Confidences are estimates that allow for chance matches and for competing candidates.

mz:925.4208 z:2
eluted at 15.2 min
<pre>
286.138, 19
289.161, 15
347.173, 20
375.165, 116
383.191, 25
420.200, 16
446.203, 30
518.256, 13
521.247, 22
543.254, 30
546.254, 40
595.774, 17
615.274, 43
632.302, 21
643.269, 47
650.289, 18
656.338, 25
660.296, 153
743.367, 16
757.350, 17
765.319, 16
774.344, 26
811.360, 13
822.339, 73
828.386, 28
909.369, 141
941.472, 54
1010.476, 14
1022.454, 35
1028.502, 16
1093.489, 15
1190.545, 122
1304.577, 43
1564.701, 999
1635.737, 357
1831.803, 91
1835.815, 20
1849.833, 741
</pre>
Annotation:
ion	m/z
y3	289.161
y4	420.200
y5	521.247
y6	650.289
y7	765.319
y8	822.339
y9	909.369
y10	1022.454
y11	1093.489
y12	1190.545
y12 2+	595.774
y13	1304.577
y15	1564.701
y16	1635.737
b3	286.138
b4	383.191
b5	546.254
b6	660.296
b7	757.350
b8	828.386
b9	941.472
b10	1028.502
y15-NH3 2+	774.344
b6-NH3	643.269
b8-NH3	811.360
a5	518.256
a6	632.302
prec	1849.833
internal-PYN	375.165
internal-APYN	446.203
internal-PYNPA	543.254
internal-PYNPAL	656.338
Suggested sequence: DVAPYNPALSGDETMGGR 0.99
PTMs: none; Theoretical neutral mass: 1848.8312 Da; Precursor mass error: -2.3 ppm; Share of listed intensity explained: 94%; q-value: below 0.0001; Stretches of unproven order: D1-V2, G16-R18

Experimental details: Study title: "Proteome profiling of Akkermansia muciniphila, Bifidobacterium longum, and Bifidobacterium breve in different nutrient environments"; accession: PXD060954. Organism of origin: Akkermansia muciniphila ATCC BAA-835. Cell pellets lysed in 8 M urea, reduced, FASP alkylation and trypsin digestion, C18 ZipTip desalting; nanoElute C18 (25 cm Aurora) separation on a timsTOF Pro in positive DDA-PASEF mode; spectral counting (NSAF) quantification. Sample conditions: strain: ATCC BAA-835; treatment: monoculture; medium: BHI base medium; material: cell pellet; time: 24 h. Protease for the digest: trypsin. Note that the instrument was timsTOF Pro.